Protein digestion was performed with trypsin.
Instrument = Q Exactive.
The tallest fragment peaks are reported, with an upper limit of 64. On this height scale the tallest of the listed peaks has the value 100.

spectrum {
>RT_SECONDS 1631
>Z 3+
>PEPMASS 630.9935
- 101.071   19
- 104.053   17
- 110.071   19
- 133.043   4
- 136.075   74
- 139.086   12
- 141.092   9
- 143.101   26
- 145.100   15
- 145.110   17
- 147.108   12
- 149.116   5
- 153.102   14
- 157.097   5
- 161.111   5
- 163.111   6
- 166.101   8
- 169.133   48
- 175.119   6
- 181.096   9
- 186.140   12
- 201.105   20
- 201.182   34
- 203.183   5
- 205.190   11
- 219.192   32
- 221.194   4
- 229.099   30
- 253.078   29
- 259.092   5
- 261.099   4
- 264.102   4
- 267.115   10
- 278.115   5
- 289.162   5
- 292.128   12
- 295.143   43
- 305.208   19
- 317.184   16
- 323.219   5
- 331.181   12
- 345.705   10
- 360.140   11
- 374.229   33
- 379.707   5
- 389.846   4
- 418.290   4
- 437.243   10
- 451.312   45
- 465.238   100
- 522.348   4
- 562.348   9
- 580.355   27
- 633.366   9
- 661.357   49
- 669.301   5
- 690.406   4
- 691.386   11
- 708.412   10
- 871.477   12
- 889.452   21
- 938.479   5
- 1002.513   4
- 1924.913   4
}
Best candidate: (+304.21)-C(+57.02)PVPMMYQEK(+304.21), probability 99%
PTMs: an iTRAQ 8-plex tag on the N-terminus, carbamidomethylation on C1 and an iTRAQ 8-plex tag on K10 | Chemical formula: C69[13C]14H135N19[15N]2O22S3 | Monoisotopic mass: 1889.9663 Da | Cleavages seen: 7 of 9 | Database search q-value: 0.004 | Species: Ctenopharyngodon idella | Precursor neutral mass: 1889.959 Da
What each peak is: 451.31 y1, 580.36 y2, 708.41 y3, 871.48 y4, 1002.51 y5, 465.24 b1, 661.36 b3, 889.45 b5, 562.35 y2-H2O, 690.41 y3-H2O, 691.39 y3-NH3, 345.71 y3-H2O(2+), 437.24 a1, 633.37 a3, 360.14 int(PMM), 101.07 imm(Q), 104.05 imm(M), 133.04 imm(C(cam)), 136.08 imm(Y), 305.21 cleaved tag